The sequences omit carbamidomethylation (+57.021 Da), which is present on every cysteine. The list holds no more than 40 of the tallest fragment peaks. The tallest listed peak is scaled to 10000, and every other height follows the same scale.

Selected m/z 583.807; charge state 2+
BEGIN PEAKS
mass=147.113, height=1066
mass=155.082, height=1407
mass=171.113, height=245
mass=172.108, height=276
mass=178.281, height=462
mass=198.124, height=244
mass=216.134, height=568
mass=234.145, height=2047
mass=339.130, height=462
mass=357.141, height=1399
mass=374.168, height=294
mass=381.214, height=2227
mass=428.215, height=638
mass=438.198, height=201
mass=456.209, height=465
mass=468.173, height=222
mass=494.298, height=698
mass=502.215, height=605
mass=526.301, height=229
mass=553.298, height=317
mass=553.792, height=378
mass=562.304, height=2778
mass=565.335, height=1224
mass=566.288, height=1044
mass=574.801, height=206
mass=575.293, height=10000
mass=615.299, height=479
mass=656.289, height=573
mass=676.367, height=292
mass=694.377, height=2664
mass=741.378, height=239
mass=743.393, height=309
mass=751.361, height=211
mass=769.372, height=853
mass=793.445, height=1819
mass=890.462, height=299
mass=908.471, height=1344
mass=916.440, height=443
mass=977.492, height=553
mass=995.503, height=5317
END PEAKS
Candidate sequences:
* (carb)-KSDVEAIFSK [90%]
Chemical formula: C51H83N13O18
Calculated mass: 1165.5979 Da
Explained intensity: 77%
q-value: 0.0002
Measured neutral mass: 1165.599 Da
Order not shown by the fragments: none
Labelled peaks:
147.113 → y1
234.145 → y2
381.214 → y3
494.298 → y4
565.335 → y5
694.377 → y6
793.445 → y7
908.471 → y8
995.503 → y9
172.108 → b1
374.168 → b3
216.134 → y2-H2O
676.367 → y6-H2O
890.462 → y8-H2O
977.492 → y9-H2O
357.141 → b3-NH3
456.209 → b4-NH3
656.289 → b6-NH3
769.372 → b7-NH3
916.440 → b8-NH3
574.801 → precursor-H2O(2+)
575.293 → precursor-NH3(2+)

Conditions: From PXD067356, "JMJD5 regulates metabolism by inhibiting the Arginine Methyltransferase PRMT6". The study's record names Homo sapiens and Mus musculus. The study asks how the dioxygenase JMJD5 acts on its targets and identifies arginine hydroxylation of ISY1, which then inhibits PRMT6. These runs analyse ISY1 in the presence of wild-type or catalytically dead JMJD5, in triplicate, presumably to detect the JMJD5-dependent hydroxylation. The sample: genotype: JMJD5 wild type. Enzyme: trypsin. Instrument used: Orbitrap Fusion Lumos. Fragmentation used: HCD.